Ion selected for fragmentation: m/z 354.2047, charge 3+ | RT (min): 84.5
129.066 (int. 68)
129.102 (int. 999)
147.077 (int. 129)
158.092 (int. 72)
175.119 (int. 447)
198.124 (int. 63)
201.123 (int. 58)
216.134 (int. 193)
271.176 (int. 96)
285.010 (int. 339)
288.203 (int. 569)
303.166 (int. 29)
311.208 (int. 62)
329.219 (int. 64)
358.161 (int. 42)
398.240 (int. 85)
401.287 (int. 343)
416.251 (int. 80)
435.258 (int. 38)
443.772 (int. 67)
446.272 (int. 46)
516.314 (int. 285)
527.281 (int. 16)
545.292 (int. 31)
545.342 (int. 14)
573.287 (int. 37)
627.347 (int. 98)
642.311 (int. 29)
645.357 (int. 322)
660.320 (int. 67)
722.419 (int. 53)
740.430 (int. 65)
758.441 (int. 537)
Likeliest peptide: SSKLEDLLR
Posterior probability: 99%
Alternative assignments: none in contention
Formula: C45H81N13O16
Calculated mass: 1059.5924 Da
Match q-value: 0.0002
Protein match: X-ray repair cross-complementing protein 6 (XRCC6, P12956)
Taxon: Homo sapiens
Neutral mass: 1059.592 Da
Specificity: one end was not made by the enzyme
Fragment ions: 147.077 -> a2 | 158.092 -> y1-NH3 | 175.119 -> y1 | 198.124 -> internal SK-H2O | 216.134 -> internal SK | 271.176 -> y2-NH3 | 288.203 -> y2 | 303.166 -> b3 | 311.208 -> internal SKL-H2O | 329.219 -> internal SKL | 358.161 -> internal LED | 398.240 -> b4-H2O | 401.287 -> y3 | 416.251 -> b4 | 435.258 -> y7-NH3²⁺ | 443.772 -> y7²⁺ | 516.314 -> y4 | 527.281 -> b5-H2O | 545.292 -> b5 | 627.347 -> y5-H2O | 642.311 -> b6-H2O | 645.357 -> y5 | 660.320 -> b6 | 740.430 -> y6-H2O | 758.441 -> y6

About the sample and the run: The analysed material came from Homo sapiens. Protein cleavage by trypsin. The mass spectrometer used was Orbitrap Exploris 480, with HCD as the fragmentation method.